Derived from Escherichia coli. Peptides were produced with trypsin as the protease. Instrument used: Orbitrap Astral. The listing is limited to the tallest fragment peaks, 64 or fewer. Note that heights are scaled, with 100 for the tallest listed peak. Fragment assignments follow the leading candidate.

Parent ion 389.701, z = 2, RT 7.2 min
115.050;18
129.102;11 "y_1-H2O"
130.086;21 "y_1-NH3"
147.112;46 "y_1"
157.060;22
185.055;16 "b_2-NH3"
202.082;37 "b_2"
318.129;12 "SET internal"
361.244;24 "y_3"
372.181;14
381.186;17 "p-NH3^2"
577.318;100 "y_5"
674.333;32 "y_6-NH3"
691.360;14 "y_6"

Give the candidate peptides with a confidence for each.
1) SNSETIK: 98%

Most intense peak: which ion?
That's y_5 at m/z 577.318, in other words the last 5 residues (SETIK), charge 1+.

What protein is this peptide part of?
Large ribosomal subunit protein uL24 (rplX, P60625), residues 98 to 104.

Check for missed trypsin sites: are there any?
None were missed.